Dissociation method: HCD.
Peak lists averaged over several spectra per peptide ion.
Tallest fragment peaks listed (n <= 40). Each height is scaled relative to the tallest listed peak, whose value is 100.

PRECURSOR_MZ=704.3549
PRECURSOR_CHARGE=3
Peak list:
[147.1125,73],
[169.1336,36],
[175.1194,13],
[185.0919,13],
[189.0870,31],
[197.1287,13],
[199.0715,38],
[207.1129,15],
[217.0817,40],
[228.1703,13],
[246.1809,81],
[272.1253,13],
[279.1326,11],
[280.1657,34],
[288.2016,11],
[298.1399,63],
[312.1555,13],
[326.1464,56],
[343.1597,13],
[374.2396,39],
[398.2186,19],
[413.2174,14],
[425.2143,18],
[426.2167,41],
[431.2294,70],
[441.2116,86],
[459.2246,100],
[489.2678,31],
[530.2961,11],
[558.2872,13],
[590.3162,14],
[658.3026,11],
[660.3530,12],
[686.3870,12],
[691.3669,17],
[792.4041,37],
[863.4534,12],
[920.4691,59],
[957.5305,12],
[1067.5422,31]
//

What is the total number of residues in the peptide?
It contains 21 residues.

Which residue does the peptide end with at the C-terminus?
Lysine, K.

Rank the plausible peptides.
DTVTTSAPVTAFGATTTN(+0.98)NIK
Certainty: 0.90
Other contenders: DTVTTSAPVTAFGATTTNN(+0.98)IK (confidence 0.05)
Positional isomers that this scan does not fully resolve.

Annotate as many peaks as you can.
y1 147.1125
b3-H2O 298.1399
y9 920.4691
b2 217.0817
y3 374.2396
b2-H2O 199.0715
y7 792.4041
internal PV-CO 169.1336
y10 1067.5422
y4 489.2678
a2 189.0870
y6 691.3669
y5 590.3162
internal N(+0.98)NI 343.1597
internal PV 197.1287
y8 863.4534
b7-H2O 658.3026